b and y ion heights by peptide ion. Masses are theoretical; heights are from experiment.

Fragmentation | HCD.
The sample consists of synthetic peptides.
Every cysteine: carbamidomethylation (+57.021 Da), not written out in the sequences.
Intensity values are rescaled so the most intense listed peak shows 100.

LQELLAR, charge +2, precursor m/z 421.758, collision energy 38
(175.119,89) y1 | (242.150,25) b2 | (246.156,35) y2 | (359.240,27) y3 | (371.193,9) b3 | (472.324,40) y4 | (601.367,100) y5 | (729.425,35) y6

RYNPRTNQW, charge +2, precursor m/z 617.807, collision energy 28
(205.097,37) y1 | (320.172,20) b2 | (333.156,15) y2 | (344.188,22) b5²⁺ | (394.712,14) b6²⁺ | (434.215,100) b3 | (451.733,52) b7²⁺ | (515.763,80) b8²⁺ | (801.400,45) y6 | (915.443,34) y7 |
(1078.506,47) y8

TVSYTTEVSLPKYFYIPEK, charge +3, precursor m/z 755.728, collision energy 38
(147.113,20) y1 | (187.108,4) y3²⁺ | (201.123,50) b2 | (276.155,14) y2 | (288.155,10) b3 | (373.208,100) y3 | (486.292,8) y4 | (544.295,1) y8²⁺ | (592.821,4) y9²⁺ | (649.356,10) y5 |
(649.363,10) y10²⁺ | (742.413,2) y12²⁺ | (796.424,5) y6 | (857.459,1) y14²⁺ | (959.487,6) y7 | (1087.582,2) y8 | (1184.635,12) y9 | (1297.719,1) y10 | (1384.751,4) y11 | (1483.820,2) y12

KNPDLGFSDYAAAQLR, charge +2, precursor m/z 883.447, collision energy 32
(175.119,15) y1 | (243.145,24) b2 | (288.203,7) y2 | (340.198,2) b3 | (416.262,9) y3 | (455.225,11) b4 | (487.299,13) y4 | (558.336,14) y5 | (568.309,8) b5 | (571.285,2) y10²⁺ |
(625.330,2) b6 | (629.373,16) y6 | (656.338,2) y12²⁺ | (762.378,34) y14²⁺ | (772.399,3) b7 | (792.436,48) y7 | (819.400,3) y15²⁺ | (907.463,19) y8 | (974.458,4) b9 | (994.495,55) y9 |
(1141.564,31) y10 | (1198.585,100) y11 | (1208.558,3) b11 | (1311.669,50) y12 | (1426.696,15) y13 | (1523.749,97) y14 | (1637.792,9) y15

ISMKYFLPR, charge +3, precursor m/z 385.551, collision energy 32
(175.119,79) y1 | (201.123,16) b2 | (272.172,10) y2 | (385.256,100) y3 | (532.324,18) y4 | (695.388,21) y5 | (823.482,9) y6

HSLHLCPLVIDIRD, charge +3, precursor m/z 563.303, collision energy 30
(225.098,6) b2 | (238.124,11) b4²⁺ | (290.146,3) y2 | (294.666,13) b5²⁺ | (316.174,1) y5²⁺ | (338.182,7) b3 | (374.682,65) b6²⁺ | (403.230,100) y3 | (423.208,17) b7²⁺ | (470.777,21) y8²⁺ |
(475.241,36) b4 | (479.750,29) b8²⁺ | (518.257,22) y4 | (529.284,7) b9²⁺ | (550.792,5) y9²⁺ | (588.325,25) b5 | (631.341,54) y5 | (643.340,3) b11²⁺ | (730.409,66) y6 | (732.406,1) y12²⁺ |
(748.356,31) b6 | (775.922,2) y13²⁺ | (843.493,16) y7 | (940.546,73) y8 | (958.493,7) b8 | (1057.561,3) b9 | (1100.577,7) y9 | (1213.661,2) y10

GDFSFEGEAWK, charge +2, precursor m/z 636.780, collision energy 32
(147.113,23) y1 | (173.056,13) b2 | (320.124,20) b3 | (333.192,37) y2 | (404.229,28) y3 | (407.156,12) b4 | (433.706,4) y7²⁺ | (533.272,6) y4 | (550.756,3) y9²⁺ | (590.293,62) y5 |
(683.267,1) b6 | (719.336,66) y6 | (866.404,95) y7 | (953.436,100) y8 | (1100.505,11) y9

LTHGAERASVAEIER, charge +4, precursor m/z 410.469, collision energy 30
(152.584,1) y2²⁺ | (175.119,56) y1 | (176.603,1) b3²⁺ | (205.113,1) b4²⁺ | (209.126,12) y3²⁺ | (215.139,10) b2 | (273.648,1) y4²⁺ | (279.484,1) b8³⁺ | (304.162,93) y2 | (308.495,6) b9³⁺ |
(309.166,2) y5²⁺ | (352.198,13) b3 | (383.204,3) b7²⁺ | (402.217,1) y7²⁺ | (409.219,2) b4 | (410.886,1) y11³⁺ | (417.246,100) y3 | (418.722,9) b8²⁺ | (462.238,96) b9²⁺ | (475.580,21) y13³⁺ |
(509.262,20) y14³⁺ | (511.773,51) b10²⁺ | (515.786,1) y9²⁺ | (546.288,44) y4 | (547.291,49) b11²⁺ | (580.307,1) y10²⁺ | (609.299,1) b6 | (611.812,13) b12²⁺ | (615.826,1) y11²⁺ | (617.325,9) y5 |
(644.336,25) y12²⁺ | (712.866,1) y13²⁺ | (716.394,1) y6 | (765.400,1) b7 | (803.426,1) y7 | (836.437,1) b8 | (874.463,1) y8 | (923.469,7) b9 | (1022.538,2) b10 | (1093.575,1) b11 |
(1222.617,1) b12

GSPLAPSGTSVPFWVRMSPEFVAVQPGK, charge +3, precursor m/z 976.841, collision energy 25
(147.113,8) y1 | (204.134,6) y2 | (242.114,19) b3 | (301.187,69) y3 | (355.198,36) b4 | (426.235,100) b5 | (429.246,20) y4 | (528.314,9) y5 | (599.351,10) y6 | (610.320,5) b7 |
(667.341,4) b8 | (855.421,5) b10 | (939.490,5) y16²⁺ | (977.996,77) b19²⁺ | (988.017,20) y17²⁺ | (1037.551,5) y18²⁺ | (1158.615,18) y11 | (1160.101,33) y21²⁺ | (1165.586,5) b22²⁺ | (1203.617,10) y22²⁺ |
(1252.144,86) y23²⁺ | (1287.662,10) y24²⁺ | (1289.656,10) y12 | (1344.204,6) y25²⁺

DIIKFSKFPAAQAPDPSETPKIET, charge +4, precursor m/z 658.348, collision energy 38
(120.066,100) y1 | (229.118,96) b2 | (309.186,13) b5²⁺ | (342.202,21) b3 | (490.284,27) b8²⁺ | (490.287,27) y4 | (501.261,14) y9²⁺ | (574.329,8) b10²⁺ | (587.340,82) y5 | (609.848,9) b11²⁺ |
(617.366,29) b5 | (673.877,18) b12²⁺ | (688.388,28) y6 | (704.398,19) b6 | (709.396,28) b13²⁺ | (801.425,12) y22³⁺ | (815.435,18) b15²⁺ | (817.430,10) y7 | (832.493,11) b7 | (904.462,14) y8 |
(979.561,17) b8

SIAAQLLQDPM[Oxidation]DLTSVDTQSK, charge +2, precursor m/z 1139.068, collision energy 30
(147.113,5) y1 | (201.123,19) b2 | (234.145,14) y2 | (272.160,36) b3 | (343.198,25) b4 | (362.203,9) y3 | (463.251,26) y4 | (471.256,29) b5 | (578.278,59) y5 | (584.340,40) b6 |
(669.316,10) y12²⁺ | (677.346,15) y6 | (697.424,15) b7 | (764.378,41) y7 | (825.483,5) b8 | (847.401,6) y15²⁺ | (865.426,32) y8 | (940.510,8) b9 | (978.510,21) y9 | (1093.537,10) y10 |
(1240.573,3) y11 | (1337.625,100) y12 | (1452.652,41) y13 | (1580.711,17) y14 | (1693.795,22) y15 | (1806.879,6) y16

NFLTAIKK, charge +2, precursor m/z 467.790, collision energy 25
(147.113,10) y1 | (262.119,47) b2 | (275.208,9) y2 | (280.692,1) y5²⁺ | (337.234,2) y6²⁺ | (375.203,21) b3 | (388.292,4) y3 | (410.768,24) y7²⁺ | (459.329,10) y4 | (476.250,3) b4 |
(547.287,3) b5 | (560.377,56) y5 | (660.372,2) b6 | (673.461,100) y6 | (788.466,1) b7 | (820.529,7) y7

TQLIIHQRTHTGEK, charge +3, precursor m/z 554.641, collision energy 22
(147.113,2) y1 | (230.114,30) b2 | (343.198,8) b3 | (456.282,2) b4 | (478.749,3) y8²⁺ | (547.279,8) y9²⁺ | (603.821,15) y10²⁺ | (660.363,30) y11²⁺ | (706.425,1) b6 | (716.905,100) y12²⁺ |
(758.405,4) b13²⁺ | (780.934,2) y13²⁺

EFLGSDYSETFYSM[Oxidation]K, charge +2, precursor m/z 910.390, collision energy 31
(147.113,12) y1 | (277.118,100) b2 | (294.148,18) y2 | (381.180,56) y3 | (390.202,8) b3 | (447.224,2) b4 | (544.244,36) y4 | (649.283,3) b6 | (691.312,28) y5 | (772.335,4) y13²⁺ |
(792.360,29) y6 | (921.402,18) y7 | (1008.434,49) y8 | (1171.498,37) y9 | (1286.525,20) y10 | (1373.557,18) y11 | (1430.578,45) y12 | (1526.632,2) b13 | (1543.662,11) y13